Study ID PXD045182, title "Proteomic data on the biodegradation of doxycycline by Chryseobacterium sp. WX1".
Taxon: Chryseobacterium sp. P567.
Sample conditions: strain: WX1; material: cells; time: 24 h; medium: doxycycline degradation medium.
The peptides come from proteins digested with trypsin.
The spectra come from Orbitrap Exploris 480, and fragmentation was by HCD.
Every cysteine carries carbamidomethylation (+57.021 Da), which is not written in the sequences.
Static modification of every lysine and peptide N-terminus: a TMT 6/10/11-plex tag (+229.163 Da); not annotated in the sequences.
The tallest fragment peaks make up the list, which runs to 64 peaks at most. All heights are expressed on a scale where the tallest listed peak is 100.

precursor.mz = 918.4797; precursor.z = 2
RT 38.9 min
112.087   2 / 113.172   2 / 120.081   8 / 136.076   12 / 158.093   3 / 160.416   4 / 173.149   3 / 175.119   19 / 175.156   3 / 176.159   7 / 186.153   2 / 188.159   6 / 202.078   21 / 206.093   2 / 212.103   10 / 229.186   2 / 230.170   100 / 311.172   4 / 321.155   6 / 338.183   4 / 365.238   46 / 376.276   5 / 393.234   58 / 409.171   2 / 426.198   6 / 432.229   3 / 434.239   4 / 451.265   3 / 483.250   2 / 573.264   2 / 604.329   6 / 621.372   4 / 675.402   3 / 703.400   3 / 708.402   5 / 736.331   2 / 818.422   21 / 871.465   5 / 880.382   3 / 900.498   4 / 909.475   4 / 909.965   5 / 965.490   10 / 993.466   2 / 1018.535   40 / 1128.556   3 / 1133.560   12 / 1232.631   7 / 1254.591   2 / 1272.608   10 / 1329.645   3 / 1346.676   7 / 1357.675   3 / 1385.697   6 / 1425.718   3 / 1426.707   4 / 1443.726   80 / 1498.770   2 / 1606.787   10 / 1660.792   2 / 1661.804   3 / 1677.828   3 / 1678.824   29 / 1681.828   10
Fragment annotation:
mz,ion
175.119,y1+ +R
338.183,y2+ +Y
451.265,y3+ +I
621.372,y5+ +GI
708.402,y6+ +S
871.465,y7+ +Y
1018.535,y8+ +F
1133.560,y9+ +D
1232.631,y10+ +V
1346.676,y11+ +N
1443.726,y12+ +P
393.234,b1+ +Y
604.329,b3+ +PN
703.400,b4+ +V
818.422,b5+ +D
965.490,b6+ +F
1128.556,b7+ +Y
1272.608,b9+ +SG
1385.697,b10+ +I
1498.770,b11+ +I
158.093,y1-NH3+
321.155,y2-NH3+
434.239,y3-NH3+
1329.645,y11-NH3+
1425.718,y12-H2O+
1426.707,y12-NH3+
1254.591,b9-H2O+
365.238,a1+
675.402,a4+
909.475,parent-H2O++
909.965,parent-NH3++
212.103,internal PN
311.172,internal PNV
426.198,internal PNVD
573.264,internal PNVDF
736.331,internal PNVDFY
112.087,Imm-R-NH3
120.081,Imm-F
136.076,Imm-Y
230.170,cleaved tag
First choice: YPNVDFYSGIIYR (99%)
Modifications: only the fixed ones; Molecular formula: C85[13C]4H127N18[15N]O23; Calculated monoisotopic mass: 1834.9457 Da; Precursor mass error: -0.5 ppm; Explained intensity: 80%; Backbone bonds with an ion: 12 of 12; Peptide ends: one end was not made by the enzyme; Order taken from the database: none